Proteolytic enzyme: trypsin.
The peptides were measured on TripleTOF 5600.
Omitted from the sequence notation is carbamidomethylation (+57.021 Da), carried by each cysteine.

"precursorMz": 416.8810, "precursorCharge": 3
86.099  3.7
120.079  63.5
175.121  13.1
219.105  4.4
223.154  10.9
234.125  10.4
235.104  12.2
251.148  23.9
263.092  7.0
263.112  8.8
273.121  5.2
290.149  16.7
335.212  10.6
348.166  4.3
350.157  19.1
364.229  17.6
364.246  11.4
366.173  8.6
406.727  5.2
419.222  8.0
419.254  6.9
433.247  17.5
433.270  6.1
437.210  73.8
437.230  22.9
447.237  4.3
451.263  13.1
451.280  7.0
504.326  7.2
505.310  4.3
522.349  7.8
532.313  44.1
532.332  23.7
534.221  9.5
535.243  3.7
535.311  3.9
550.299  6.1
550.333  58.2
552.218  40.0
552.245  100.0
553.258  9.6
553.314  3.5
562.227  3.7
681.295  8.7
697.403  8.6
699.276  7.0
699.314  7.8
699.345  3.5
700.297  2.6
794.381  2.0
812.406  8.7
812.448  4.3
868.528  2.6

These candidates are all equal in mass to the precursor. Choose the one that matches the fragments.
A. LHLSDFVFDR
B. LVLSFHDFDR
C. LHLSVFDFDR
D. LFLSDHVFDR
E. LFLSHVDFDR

Candidate C.

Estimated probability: 0.99
Explained peaks:
ion	m/z
y1	175.121
y2	290.149
y3	437.210
y4	552.245
y5	699.314
y5^2	350.157
b2	251.148
b3	364.229
b4	451.263
b5	550.333
b6	697.403
b7^2	406.727
y2-NH3	273.121
y4-H2O	534.221
y5-H2O	681.295
b5-H2O	532.332
a2	223.154
imm. L/I	86.099
imm. F	120.079